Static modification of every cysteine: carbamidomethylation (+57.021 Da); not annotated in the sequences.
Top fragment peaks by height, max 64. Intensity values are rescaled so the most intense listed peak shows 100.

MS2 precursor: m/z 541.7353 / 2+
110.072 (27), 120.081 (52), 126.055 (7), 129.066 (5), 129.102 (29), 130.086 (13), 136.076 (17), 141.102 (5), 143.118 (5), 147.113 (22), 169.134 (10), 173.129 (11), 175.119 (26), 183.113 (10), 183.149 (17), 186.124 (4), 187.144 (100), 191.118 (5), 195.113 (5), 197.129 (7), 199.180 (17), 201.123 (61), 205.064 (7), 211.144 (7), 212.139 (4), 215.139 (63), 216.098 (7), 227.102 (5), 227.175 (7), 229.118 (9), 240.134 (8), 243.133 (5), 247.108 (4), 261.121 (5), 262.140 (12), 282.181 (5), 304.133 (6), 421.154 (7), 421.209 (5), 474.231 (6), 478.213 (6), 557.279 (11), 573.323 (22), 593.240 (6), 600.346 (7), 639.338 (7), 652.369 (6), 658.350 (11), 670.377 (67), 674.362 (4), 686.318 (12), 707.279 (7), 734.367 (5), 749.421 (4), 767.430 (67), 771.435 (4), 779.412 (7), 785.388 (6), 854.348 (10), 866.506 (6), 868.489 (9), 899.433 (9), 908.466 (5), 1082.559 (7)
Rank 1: DLFNDTDDK, probability 99%
Mods: none
Precursor error: -0.3 ppm
Matched intensity: 24%
Bonds covered: 6 of 8
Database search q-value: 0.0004
Peak identities: 147.113 -> y1+, 262.140 -> y2+, 478.213 -> y4+, 593.240 -> y5+, 707.279 -> y6+, 854.348 -> y7+, 229.118 -> b2+, 129.102 -> y1-H2O+, 130.086 -> y1-NH3+, 201.123 -> a2+, 120.081 -> immonium F

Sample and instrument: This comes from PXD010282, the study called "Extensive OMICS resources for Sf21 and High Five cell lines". Species listed for the study: Spodoptera frugiperda and Trichoplusia ni. Conditions of this sample: strain: Sf21; material: cells; extract: tryptic peptides, high pH reversed-phase prefractionated; method: MaxQuant Andromeda peak list, HCD FTMS. The proteins underwent trypsin digestion. Note that fragments of known charge are reported as if singly charged.